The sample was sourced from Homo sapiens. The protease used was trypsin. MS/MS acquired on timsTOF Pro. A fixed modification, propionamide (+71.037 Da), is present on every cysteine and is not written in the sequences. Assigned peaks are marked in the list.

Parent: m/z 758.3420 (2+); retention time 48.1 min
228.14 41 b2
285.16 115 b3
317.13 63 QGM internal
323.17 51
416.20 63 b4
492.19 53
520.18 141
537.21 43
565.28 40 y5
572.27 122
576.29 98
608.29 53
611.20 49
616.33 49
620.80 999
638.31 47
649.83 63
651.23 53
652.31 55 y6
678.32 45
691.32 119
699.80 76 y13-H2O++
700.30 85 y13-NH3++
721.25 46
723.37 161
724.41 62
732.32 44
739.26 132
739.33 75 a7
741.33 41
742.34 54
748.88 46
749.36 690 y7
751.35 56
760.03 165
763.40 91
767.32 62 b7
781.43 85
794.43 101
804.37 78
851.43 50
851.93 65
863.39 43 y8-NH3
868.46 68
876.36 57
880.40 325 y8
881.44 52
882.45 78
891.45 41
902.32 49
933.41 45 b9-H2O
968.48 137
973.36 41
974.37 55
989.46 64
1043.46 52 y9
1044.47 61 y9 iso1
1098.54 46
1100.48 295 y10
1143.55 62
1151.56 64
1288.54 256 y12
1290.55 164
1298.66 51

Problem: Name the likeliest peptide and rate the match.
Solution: VQGMGYMPSASMTR - 0.99

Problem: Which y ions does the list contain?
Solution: y5, y6, y7, y8, y9, y10 and y12.

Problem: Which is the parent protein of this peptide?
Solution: Protein NDRG1 (NDRG1, Q92597), residues 309 to 322.